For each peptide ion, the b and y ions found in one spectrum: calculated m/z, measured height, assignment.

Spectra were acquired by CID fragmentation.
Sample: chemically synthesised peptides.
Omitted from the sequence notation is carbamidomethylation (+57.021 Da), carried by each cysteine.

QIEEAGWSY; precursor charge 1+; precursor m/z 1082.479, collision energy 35
371.193, 2.0 b3; 455.193, 3.2 y3; 500.235, 6.4 b4; 512.214, 2.8 y4; 571.272, 11.4 b5; 583.251, 7.2 y5; 628.294, 13.7 b6; 712.294, 14.2 y6
814.373, 100.0 b7; 841.336, 13.0 y7; 901.405, 55.6 b8; 954.420, 0.5 y8

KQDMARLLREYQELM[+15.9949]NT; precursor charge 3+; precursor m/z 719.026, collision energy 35
234.108, 4.1 y2; 252.118, 1.4 b4 2+; 257.161, 1.9 b2; 372.188, 4.7 b3; 381.144, 1.9 y3; 422.229, 1.4 b7 2+; 494.228, 3.7 y4; 503.228, 5.7 b4
574.265, 8.8 b5; 600.272, 20.1 y9 2+; 621.343, 14.1 b10 2+; 623.271, 8.2 y5; 702.874, 18.3 b11 2+; 713.356, 0.3 y11 2+; 730.366, 3.7 b6; 751.329, 2.7 y6
766.904, 18.2 b12 2+; 791.406, 6.5 y12 2+; 826.925, 14.5 y13 2+; 831.425, 30.6 b13 2+; 887.967, 51.3 b14 2+; 892.445, 24.3 y14 2+; 914.392, 63.5 y7; 949.959, 31.7 y15 2+
961.485, 100.0 b15 2+; 1013.988, 69.1 y16 2+; 1018.506, 54.3 b16 2+; 1199.536, 4.2 y9; 1241.678, 20.1 b10; 1425.704, 0.7 y11

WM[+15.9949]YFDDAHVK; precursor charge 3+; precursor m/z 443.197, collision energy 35
147.113, 6.9 y1; 192.124, 3.0 y3 2+; 227.642, 24.7 y4 2+; 246.181, 5.3 y2; 285.156, 21.9 y5 2+; 334.122, 10.8 b2; 342.669, 5.0 y6 2+; 383.240, 8.2 y3
416.203, 100.0 y7 2+; 454.277, 5.7 y4; 497.185, 3.3 b3; 497.735, 28.1 y8 2+; 541.705, 4.5 b8 2+; 569.304, 26.9 y5; 571.253, 36.4 y9 2+; 591.240, 11.2 b9 2+
644.254, 4.2 b4; 684.331, 17.4 y6; 759.281, 4.9 b5; 831.400, 4.9 y7; 874.308, 4.4 b6; 945.345, 0.6 b7; 994.463, 0.4 y8; 1082.404, 0.1 b8